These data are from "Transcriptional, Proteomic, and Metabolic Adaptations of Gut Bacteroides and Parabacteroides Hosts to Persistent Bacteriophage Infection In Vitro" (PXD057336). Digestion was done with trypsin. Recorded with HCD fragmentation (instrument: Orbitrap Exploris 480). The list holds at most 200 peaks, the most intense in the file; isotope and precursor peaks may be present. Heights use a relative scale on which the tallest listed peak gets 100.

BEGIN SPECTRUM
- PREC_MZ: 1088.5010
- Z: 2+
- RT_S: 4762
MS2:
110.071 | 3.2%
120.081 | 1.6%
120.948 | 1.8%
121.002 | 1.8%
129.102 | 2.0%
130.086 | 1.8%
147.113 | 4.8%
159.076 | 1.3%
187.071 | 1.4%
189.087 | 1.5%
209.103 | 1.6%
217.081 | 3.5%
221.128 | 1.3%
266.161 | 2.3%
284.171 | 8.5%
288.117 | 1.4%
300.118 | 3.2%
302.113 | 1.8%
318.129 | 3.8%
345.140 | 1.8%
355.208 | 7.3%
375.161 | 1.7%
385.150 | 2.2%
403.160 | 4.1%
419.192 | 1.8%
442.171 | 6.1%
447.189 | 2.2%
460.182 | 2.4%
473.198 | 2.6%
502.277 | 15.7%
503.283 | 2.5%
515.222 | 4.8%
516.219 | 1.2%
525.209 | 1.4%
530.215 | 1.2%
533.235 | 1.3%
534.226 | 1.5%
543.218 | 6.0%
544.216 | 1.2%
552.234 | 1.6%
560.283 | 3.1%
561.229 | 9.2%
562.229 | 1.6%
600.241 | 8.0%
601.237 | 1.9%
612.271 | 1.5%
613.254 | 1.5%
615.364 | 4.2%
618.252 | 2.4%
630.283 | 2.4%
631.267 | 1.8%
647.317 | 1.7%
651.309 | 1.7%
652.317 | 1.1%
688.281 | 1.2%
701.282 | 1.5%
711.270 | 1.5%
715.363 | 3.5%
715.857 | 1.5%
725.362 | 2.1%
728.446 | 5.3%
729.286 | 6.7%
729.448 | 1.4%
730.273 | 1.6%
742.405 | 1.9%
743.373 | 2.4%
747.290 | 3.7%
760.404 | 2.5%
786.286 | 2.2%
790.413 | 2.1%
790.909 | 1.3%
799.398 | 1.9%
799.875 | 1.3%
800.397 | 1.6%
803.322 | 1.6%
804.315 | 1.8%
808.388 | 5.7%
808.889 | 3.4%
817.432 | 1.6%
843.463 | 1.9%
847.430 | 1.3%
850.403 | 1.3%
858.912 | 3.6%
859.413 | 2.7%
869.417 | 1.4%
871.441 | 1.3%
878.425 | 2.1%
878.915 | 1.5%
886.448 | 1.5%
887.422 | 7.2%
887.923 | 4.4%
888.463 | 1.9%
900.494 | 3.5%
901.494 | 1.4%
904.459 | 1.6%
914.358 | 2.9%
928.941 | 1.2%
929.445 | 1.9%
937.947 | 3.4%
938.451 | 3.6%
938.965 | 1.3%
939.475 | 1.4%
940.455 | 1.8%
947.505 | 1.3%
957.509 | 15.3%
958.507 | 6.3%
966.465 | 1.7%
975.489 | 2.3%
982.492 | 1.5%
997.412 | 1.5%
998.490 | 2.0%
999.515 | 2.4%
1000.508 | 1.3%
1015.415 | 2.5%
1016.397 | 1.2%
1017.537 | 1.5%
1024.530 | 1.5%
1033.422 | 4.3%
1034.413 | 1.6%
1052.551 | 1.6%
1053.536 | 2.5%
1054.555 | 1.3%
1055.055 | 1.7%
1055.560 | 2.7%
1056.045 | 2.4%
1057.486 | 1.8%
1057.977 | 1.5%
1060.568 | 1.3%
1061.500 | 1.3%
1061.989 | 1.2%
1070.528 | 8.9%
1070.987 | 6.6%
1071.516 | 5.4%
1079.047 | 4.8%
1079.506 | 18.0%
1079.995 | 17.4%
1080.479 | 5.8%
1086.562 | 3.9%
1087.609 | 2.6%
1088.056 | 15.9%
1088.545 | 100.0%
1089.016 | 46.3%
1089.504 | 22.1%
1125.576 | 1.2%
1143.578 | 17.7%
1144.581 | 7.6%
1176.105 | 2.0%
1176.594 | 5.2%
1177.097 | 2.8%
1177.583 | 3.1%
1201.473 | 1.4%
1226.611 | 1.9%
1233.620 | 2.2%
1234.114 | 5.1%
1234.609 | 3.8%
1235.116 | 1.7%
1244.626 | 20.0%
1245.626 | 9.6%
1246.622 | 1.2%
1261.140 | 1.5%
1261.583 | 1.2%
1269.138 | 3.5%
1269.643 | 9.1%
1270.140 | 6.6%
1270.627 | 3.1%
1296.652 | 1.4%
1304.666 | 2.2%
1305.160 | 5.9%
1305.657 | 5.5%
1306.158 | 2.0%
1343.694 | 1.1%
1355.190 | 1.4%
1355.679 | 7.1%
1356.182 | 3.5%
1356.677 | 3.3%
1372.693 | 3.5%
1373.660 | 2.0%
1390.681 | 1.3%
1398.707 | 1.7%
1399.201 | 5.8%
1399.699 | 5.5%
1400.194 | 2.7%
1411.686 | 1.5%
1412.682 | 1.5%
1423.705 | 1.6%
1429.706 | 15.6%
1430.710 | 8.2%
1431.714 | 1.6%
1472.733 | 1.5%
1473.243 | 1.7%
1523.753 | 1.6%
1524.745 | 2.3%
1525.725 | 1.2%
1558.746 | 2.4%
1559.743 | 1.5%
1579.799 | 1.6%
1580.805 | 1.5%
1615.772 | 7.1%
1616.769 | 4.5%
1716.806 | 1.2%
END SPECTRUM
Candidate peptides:
  FN(-nh3)GTGTGEGQTGEGGDLIFAHK, probability 75%
  something else, probability 25%
Measured neutral mass: 2174.987 Da
Fragment annotation:
1244.626  y12
1143.578  y11
502.277  y4
1429.706  y14
957.509  y9
1245.626  y12 M+1
561.229  b6
284.171  y2
1430.710  y14 M+1
600.241  b7-H2O
1144.581  y11 M+1
355.208  y3
887.422  y18^2+
1615.772  y16
729.286  b8-H2O
958.507  y9 M+1
442.171  b5-H2O
543.218  b6-H2O
808.388  y16^2+
728.446  y6
147.113  y1
1616.769  y16 M+1
887.923  y18^2+ M+1
1033.422  b11
615.364  y5
403.160  b4
1086.562  y10
747.290  b8
858.912  y17^2+
938.451  y19^2+ M+1
1372.693  y13
715.363  y14^2+
900.494  y8
937.947  y19^2+
808.889  y16^2+ M+1
110.071  imm. H
914.358  b10-H2O
859.413  y17^2+ M+1
503.283  y4 M+1
1015.415  b11-H2O
460.182  b5
618.252  b7
1558.746  y15
266.161  y2-H2O
385.150  b4-H2O
878.425  y18-H2O^2+
129.102  y1-H2O
929.445  y19-H2O^2+ M+1
1226.611  y12-H2O
302.113  b3
804.315  b9
345.140  internal-GTGE
130.086  y1-NH3
966.465  y20^2+
120.081  imm. F
562.229  b6 M+1
209.103  internal-AH
1431.714  y14 M+2
730.273  b8-NH3
878.915  y18-NH3^2+
1412.682  y14-NH3
1411.686  y14-H2O
1559.743  y15 M+1
729.448  y6 M+1
187.071  internal-GE
901.494  y8 M+1
1201.473  b13-H2O
288.117  internal-TGE
533.235  a6
159.076  internal-GT
799.875  y16-NH3^2+
850.403  y17-NH3^2+
1016.397  b11-NH3
544.216  b6-H2O M+1
1125.576  y11-H2O
1246.622  y12 M+2
928.941  y19-H2O^2+
1716.806  y17